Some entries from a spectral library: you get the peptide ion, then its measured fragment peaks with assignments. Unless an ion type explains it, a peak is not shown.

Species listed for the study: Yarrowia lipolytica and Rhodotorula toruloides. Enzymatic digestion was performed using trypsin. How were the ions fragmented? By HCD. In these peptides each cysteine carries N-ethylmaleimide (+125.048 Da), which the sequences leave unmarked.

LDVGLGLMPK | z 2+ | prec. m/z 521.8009
129.102 | 3 y1-H2O / 130.086 | 1 y1-NH3 / 147.112 | 4 y1 / 157.097 | 2 int. VG /
201.123 | 26 a2 / 226.154 | 4 y2-H2O / 229.118 | 56 b2 / 244.165 | 40 y2 /
270.181 | 1 int. VGL / 272.124 | 4 int. DVG / 300.194 | 2 a3 / 328.187 | 6 b3 /
341.217 | 2 int. GLGL / 357.211 | 3 a4 / 367.197 | 3 b4-H2O / 375.206 | 12 y3 /
385.208 | 9 b4 / 407.746 | 13 y8++ / 470.297 | 4 a5 / 488.291 | 3 y4 /
498.292 | 3 b5 / 512.796 | 3 precursor-H2O++ / 545.311 | 41 y5 / 555.313 | 3 b6 /
650.390 | 2 b7-H2O / 658.394 | 18 y6 / 668.392 | 2 b7 / 715.416 | 100 y7 /
799.432 | 2 b8 / 814.484 | 81 y8 / 929.510 | 46 y9
Confidence: high

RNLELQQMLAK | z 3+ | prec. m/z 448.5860
129.101 | 8 y1-H2O / 130.085 | 7 y1-NH3 / 147.111 | 14 y1 / 184.107 | 7 b3-NH3++ /
218.148 | 19 y2 / 242.148 | 5 int. LQ / 245.131 | 3 int. ML / 271.150 | 9 b2 /
313.683 | 4 b5++ / 331.233 | 15 y3 / 356.238 | 14 a3 / 373.190 | 3 int. QML /
384.234 | 41 b3 / 444.227 | 4 int. QMLA / 462.273 | 20 y4 / 485.282 | 12 a4 /
496.247 | 3 b4-NH3 / 513.277 | 100 b4 / 573.307 | 18 y5-NH3 / 590.333 | 33 y5 /
598.365 | 6 a5 / 608.351 | 8 b5-H2O / 626.362 | 33 b5 / 701.364 | 26 y6-NH3 /
718.390 | 21 y6 / 754.424 | 9 b6 / 814.440 | 5 y7-NH3 / 831.478 | 9 y7 /
882.484 | 5 b7
Confidence: high

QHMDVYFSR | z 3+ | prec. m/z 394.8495
110.070 | 6 imm(H) / 120.080 | 21 imm(F) / 136.075 | 100 imm(Y) / 158.091 | 5 y1-NH3 /
175.118 | 21 y1 / 205.112 | 2 y3++ / 235.106 | 2 int. FS / 245.124 | 8 y2-NH3 /
247.594 | 2 b4-H2O++ / 248.113 | 12 b2-H2O / 249.097 | 25 b2-NH3 / 256.599 | 2 b4++ /
262.150 | 35 y2 / 266.123 | 5 b2 / 286.644 | 2 y4++ / 379.155 | 4 b3-H2O /
380.138 | 7 b3-NH3 / 384.131 | 3 int. HMD / 391.209 | 7 y3-H2O / 392.195 | 5 y3-NH3 /
397.164 | 5 b3 / 409.219 | 90 y3 / 483.198 | 2 int. HMDV / 494.182 | 31 b4-H2O /
495.165 | 42 b4-NH3 / 512.191 | 17 b4 / 572.282 | 40 y4 / 583.264 | 7 a5 /
593.251 | 8 b5-H2O / 594.233 | 7 b5-NH3 / 611.261 | 22 b5 / 671.350 | 3 y5 /
774.326 | 3 b6
Confidence: high

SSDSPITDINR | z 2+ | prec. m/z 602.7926
147.075 | 10 a2 / 157.060 | 5 b2-H2O / 175.070 | 16 b2 / 175.118 | 4 y1 /
183.148 | 6 int. PI-CO / 203.065 | 9 int. SD / 211.143 | 4 int. PI / 215.138 | 3 int. IT /
272.087 | 15 b3-H2O / 289.161 | 4 y2 / 290.097 | 15 b3 / 298.176 | 2 int. SPI /
349.136 | 3 a4 / 359.118 | 8 b4-H2O / 377.129 | 14 b4 / 402.244 | 9 y3 /
405.727 | 2 y7-H2O++ / 414.731 | 44 y7++ / 449.244 | 3 y8-H2O++ / 456.173 | 3 b5-H2O /
458.247 | 9 y8++ / 474.182 | 4 b5 / 506.756 | 4 y9-H2O++ / 517.272 | 14 y4 /
550.267 | 2 y10-H2O++ / 587.267 | 3 b6 / 593.790 | 8 precursor-H2O++ / 600.307 | 1 y5-H2O /
618.319 | 39 y5 / 731.404 | 18 y6 / 811.428 | 3 y7-NH3 / 828.455 | 100 y7 /
897.477 | 2 y8-H2O / 915.486 | 21 y8 / 1012.503 | 2 y9-H2O / 1030.512 | 21 y9
Confidence: high